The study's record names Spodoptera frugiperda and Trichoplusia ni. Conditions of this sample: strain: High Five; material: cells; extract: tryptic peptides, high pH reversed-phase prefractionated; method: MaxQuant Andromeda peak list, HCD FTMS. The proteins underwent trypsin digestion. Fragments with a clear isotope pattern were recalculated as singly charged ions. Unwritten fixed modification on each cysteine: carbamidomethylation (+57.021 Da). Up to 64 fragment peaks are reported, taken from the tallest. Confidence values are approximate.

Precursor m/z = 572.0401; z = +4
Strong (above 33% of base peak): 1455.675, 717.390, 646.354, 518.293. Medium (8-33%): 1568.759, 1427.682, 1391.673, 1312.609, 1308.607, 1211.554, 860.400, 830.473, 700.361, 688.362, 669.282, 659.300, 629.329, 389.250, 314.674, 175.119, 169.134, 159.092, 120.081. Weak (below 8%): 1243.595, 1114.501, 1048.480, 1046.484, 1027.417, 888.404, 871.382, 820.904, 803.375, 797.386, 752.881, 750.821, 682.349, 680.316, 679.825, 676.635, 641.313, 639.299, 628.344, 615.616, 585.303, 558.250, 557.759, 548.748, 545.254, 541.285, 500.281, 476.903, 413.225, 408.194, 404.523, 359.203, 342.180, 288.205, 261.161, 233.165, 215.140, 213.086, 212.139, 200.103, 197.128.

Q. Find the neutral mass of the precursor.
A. 2284.131 Da. Working: subtract the proton mass 1.00728 from the m/z, then multiply by 4.

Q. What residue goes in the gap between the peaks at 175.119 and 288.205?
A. Taking the difference yields 113.086, in agreement with leucine or isoleucine (L/I), residue mass 113.084.

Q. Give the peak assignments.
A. 120.081 is Imm-F, 175.119 is y1, 197.128 is TL-H2O internal, 200.103 is AQ internal, 213.086 is PD internal, 215.140 is TL internal, 233.165 is a2, 261.161 is b2, 288.205 is y2, 314.674 is y5-H2O++, 342.180 is PPF internal, 359.203 is y6++, 389.250 is y3, 404.523 is b10+++, 408.194 is b3, 500.281 is y4-H2O, 518.293 is y4, 545.254 is b4, 548.748 is b9-H2O++, 557.759 is b9++, 628.344 is y5-H2O, 629.329 is y5-NH3, 646.354 is y5, 659.300 is b5, 700.361 is y6-NH3, 717.390 is y6, 830.473 is y7, 871.382 is b7, 1114.501 is b9, 1211.554 is b10, 1308.607 is b11, 1391.673 is b12-CH4SO, 1427.682 is a12, 1455.675 is b12, 1568.759 is b13

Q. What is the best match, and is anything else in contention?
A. FLM[+15.9949]HNPDKDPPFIAQETLR (99%)

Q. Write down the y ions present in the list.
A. y1, y2, y3, y4, y5, y6 and y7.